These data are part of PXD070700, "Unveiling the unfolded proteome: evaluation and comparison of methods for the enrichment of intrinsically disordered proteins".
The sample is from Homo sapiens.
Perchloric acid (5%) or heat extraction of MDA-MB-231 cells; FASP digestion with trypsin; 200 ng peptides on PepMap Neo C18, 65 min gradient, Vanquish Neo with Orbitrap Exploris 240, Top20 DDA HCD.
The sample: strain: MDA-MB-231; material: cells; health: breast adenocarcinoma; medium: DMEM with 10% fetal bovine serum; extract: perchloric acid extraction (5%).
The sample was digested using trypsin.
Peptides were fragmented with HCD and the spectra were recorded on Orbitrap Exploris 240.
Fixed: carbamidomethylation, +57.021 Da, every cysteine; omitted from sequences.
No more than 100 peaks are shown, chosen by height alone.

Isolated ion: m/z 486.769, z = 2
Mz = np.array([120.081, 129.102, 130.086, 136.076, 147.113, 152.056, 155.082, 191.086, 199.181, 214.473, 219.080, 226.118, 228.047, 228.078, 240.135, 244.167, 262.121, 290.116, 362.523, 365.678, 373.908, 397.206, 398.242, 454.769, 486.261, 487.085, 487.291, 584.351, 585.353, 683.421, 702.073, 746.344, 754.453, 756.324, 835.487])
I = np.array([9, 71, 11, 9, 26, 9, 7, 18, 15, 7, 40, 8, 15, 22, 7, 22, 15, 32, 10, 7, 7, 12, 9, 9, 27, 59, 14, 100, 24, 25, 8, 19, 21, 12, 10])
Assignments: [(584.351, "y6"), (683.421, "y7"), (754.453, "y8"), (219.080, "b2"), (290.116, "b3"), (155.082, "b2-CH4SO"), (226.118, "b3-CH4SO"), (191.086, "a2"), (262.121, "a3"), (454.769, "precursor-CH4SO^2+"), (585.353, "y6 isotope")]
Potential peptides:
1. M(+15.99)AAVPVAAAR (confidence 0.90)
Modified residues: oxidation on M1 | From protein: Cell cycle regulator of non-homologous end joining (CYREN, Q9BWK5) | Position in protein: 37-46 | Observed mass: 971.523 Da | Order taken from the database: M1-A2, P5-R10